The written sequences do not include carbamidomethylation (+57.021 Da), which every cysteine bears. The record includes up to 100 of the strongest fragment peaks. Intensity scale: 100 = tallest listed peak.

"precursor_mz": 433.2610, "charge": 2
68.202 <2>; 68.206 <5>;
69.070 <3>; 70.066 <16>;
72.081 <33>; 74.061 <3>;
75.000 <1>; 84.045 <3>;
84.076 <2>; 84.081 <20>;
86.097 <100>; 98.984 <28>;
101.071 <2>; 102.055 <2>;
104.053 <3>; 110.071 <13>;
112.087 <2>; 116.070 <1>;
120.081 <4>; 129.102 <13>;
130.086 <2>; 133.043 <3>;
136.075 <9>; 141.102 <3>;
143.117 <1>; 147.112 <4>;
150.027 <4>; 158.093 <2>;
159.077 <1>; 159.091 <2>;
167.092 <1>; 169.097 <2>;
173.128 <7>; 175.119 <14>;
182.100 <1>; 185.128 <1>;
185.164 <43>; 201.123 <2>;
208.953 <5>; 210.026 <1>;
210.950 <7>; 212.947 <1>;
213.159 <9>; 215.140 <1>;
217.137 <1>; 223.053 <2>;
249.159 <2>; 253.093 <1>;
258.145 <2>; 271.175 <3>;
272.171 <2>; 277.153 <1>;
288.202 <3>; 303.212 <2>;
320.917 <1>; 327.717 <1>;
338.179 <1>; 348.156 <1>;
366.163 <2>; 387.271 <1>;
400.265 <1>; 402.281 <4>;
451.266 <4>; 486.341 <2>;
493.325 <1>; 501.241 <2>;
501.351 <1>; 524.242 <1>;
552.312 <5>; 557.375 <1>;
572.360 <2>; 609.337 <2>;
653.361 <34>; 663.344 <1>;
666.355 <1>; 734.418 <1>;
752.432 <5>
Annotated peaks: 175.12: y1 +R; 288.20: y2 +I; 451.27: y3 +Y; 552.31: y4 +T; 653.36: y5 +T; 752.43: y6 +V; 213.16: b2 +IV; 158.09: y1-NH3; 271.18: y2-NH3; 734.42: y6-H2O; 185.16: a2; 173.13: internal VT-CO; 201.12: internal VT; 249.16: internal YI-CO; 277.15: internal YI; 348.16: internal TTY-H2O; 366.16: internal TTY; 72.08: immonium V; 74.06: immonium T; 86.10: immonium L/I; 112.09: immonium R-NH3; 136.08: immonium Y
Candidates: {"IVTTYIR": "99%"}
Monoisotopic mass: 864.5069 Da; Mass error: +0.6 ppm; Matched intensity: 60%; Backbone bonds with an ion: 6 of 6; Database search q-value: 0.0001; Source protein: Dynamin-2 (DNM2, P50570); Protein positions: 459-465; Observed mass: 864.507 Da; Residues the ladder does not order: none

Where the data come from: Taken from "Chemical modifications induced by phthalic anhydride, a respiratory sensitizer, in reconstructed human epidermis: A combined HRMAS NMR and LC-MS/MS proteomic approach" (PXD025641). Sampled organism(s): Homo sapiens. The sample: material: reconstructed human epidermis; treatment: phthalic anhydride (13C). Enzyme: trypsin. Acquisition was done on Q Exactive HF.